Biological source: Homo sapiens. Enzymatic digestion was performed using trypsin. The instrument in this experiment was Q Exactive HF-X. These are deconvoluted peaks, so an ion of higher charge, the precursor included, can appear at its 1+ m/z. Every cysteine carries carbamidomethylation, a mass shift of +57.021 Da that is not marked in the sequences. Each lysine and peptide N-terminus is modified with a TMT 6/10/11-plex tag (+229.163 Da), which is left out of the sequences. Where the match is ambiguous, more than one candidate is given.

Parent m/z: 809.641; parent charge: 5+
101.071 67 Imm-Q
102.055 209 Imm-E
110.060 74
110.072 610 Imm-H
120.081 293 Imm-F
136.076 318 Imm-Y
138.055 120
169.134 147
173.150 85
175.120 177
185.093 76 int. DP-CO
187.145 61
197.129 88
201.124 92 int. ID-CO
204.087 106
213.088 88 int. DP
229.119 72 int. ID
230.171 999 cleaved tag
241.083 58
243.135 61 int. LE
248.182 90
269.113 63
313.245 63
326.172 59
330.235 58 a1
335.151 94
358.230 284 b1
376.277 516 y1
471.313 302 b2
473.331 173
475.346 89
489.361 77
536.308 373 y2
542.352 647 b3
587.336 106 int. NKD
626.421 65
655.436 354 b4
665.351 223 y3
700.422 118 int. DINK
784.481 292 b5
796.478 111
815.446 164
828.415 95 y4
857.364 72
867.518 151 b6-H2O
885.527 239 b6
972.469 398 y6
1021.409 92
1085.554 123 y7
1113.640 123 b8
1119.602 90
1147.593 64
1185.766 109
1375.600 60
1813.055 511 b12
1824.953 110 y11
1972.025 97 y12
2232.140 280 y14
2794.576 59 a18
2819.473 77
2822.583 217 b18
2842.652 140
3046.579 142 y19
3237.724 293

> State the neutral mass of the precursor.
The m/z less the proton mass (1.00728), all multiplied by 5, is 4043.169 Da.

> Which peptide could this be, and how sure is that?
QLALETIDINKDPYFMKNHLGSYECK
P(correct): 99%

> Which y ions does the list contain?
y1, y2, y3, y4, y6, y7, y11, y12, y14 and y19.

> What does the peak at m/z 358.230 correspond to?
m/z: 358.230 | Ion: b1 | Description: the first residue (Q), charge 1+

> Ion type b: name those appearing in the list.
b1, b2, b3, b4, b5, b6, b8, b12 and b18.